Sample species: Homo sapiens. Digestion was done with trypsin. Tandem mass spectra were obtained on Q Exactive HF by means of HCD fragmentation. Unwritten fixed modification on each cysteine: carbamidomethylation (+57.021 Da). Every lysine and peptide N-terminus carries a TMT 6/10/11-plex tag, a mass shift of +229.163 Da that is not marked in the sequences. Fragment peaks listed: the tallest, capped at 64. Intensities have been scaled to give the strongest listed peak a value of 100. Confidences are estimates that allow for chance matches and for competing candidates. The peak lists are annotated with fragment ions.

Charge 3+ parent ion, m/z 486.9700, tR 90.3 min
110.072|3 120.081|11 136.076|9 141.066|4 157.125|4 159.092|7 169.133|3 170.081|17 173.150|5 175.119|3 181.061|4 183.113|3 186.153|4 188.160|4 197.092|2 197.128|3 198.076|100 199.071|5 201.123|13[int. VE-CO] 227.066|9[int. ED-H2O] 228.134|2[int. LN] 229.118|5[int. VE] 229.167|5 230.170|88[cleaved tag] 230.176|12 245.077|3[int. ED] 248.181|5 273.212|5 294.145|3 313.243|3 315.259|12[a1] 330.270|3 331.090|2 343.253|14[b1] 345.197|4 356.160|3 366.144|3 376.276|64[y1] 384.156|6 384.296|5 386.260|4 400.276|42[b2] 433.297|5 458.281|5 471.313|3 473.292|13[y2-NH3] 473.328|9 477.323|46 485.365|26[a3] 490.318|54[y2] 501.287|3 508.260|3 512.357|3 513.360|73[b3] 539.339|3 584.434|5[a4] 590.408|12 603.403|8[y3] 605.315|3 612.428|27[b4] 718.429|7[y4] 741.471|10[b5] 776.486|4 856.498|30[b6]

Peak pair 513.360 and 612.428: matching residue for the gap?
Observed difference: 99.068. Matching residue: valine (V). Residue mass: 99.068.

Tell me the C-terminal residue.
K = lysine.

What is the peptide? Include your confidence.
IGLVEDLNK (confident, 99%)

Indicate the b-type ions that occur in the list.
b1, b2, b3, b4, b5 and b6.

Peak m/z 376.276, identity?
The ion at m/z 376.276 is y1, corresponding to the last residue (K), charge 1+.